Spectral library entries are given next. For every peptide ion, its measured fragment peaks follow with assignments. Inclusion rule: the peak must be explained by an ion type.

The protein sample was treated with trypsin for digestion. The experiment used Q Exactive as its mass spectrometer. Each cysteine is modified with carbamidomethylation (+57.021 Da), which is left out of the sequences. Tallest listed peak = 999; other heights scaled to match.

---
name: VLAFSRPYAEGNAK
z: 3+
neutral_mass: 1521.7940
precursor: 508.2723
mz_array: [185.165, 129.102, 147.113, 120.081, 213.160, 201.124, 130.087, 218.150, 136.076, 389.215, 849.410, 611.304, 462.246, 655.828, 518.258, 1092.535, 315.167, 284.197, 1075.513, 200.139]
intensity_array: [999, 481, 374, 292, 270, 226, 220, 146, 124, 118, 51, 47, 38, 33, 33, 27, 26, 26, 26, 26]
label: ["a2+", "y1-H2O+", "y1+", "F immonium", "b2+", "y2-NH3+", "y1-NH3+", "y2+", "Y immonium", "y4+", "y8+", "y11-H2O++", "int AFSR", "y12++", "y5+", "y10+", "y3-NH3+", "b3+", "y10-NH3+", "y2-H2O+"]
Reliability: almost certain

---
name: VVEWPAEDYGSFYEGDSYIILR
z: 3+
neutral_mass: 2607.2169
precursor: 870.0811
mz_array: [936.516, 764.467, 1065.558, 199.144, 413.167, 1228.621, 401.287, 328.187, 288.203, 199.181, 227.176, 879.492, 514.372, 298.140, 293.113, 677.435, 576.231, 486.272, 265.118, 1375.687, 1047.547, 514.267, 415.198, 284.140, 235.108, 633.251, 1089.490, 918.506, 1215.524, 811.399, 926.421, 465.162, 355.177, 251.103, 207.113, 256.145, 423.153, 229.119]
intensity_array: [999, 524, 515, 511, 393, 360, 322, 310, 271, 230, 229, 183, 172, 163, 157, 137, 112, 110, 100, 94, 60, 58, 54, 51, 49, 43, 43, 40, 39, 38, 35, 35, 34, 33, 32, 31, 27, 25]
label: ["y8+", "y6+", "y9+", "b2+", "int PAED", "y10+", "y3+", "b3+", "y2+", "int II-CO", "int II", "y7+", "y4+", "int PAE", "int YE", "y5+", "int PAEDY", "a4+", "int YE-CO", "y11+", "y9-H2O+", "b4+", "int VEW", "int WP", "int SF", "int PAEDYG", "b9+", "y8-H2O+", "b11-H2O+", "b7+", "b8+", "int EDYG", "int WPA", "int SY", "int SF-CO", "int WP-CO", "int DYGS", "int VE"]
Reliability: almost certain

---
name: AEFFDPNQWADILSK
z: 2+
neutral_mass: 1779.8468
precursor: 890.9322
mz_array: [201.087, 1171.611, 410.171, 267.149, 348.156, 173.092, 340.162, 1286.636, 347.229, 147.113, 646.378, 234.145, 295.144, 212.103, 129.102, 460.313, 832.456, 712.305, 575.340, 130.087, 1074.556, 263.103, 597.278, 1433.706, 159.092, 216.134, 315.144, 455.188, 960.513, 277.119, 201.123, 243.109, 173.129]
intensity_array: [999, 666, 476, 412, 349, 338, 287, 260, 251, 244, 240, 221, 178, 173, 168, 152, 139, 132, 124, 74, 64, 63, 60, 58, 50, 48, 46, 45, 43, 42, 34, 33, 32]
label: ["b2+", "y10+", "int FFD", "int FF-CO", "b3+", "a2+", "int PNQ", "y11+", "y3+", "y1+", "y6+", "y2+", "int FF", "int PN", "y1-H2O+", "y4+", "y7+", "int PNQWAD", "y5+", "y1-NH3+", "y9+", "int FD", "int PNQWA", "y12+", "W immonium", "y2-H2O+", "int QW", "int DPNQ", "y8+", "int EF", "int LS", "int NQ", "int LS-CO"]
Reliability: almost certain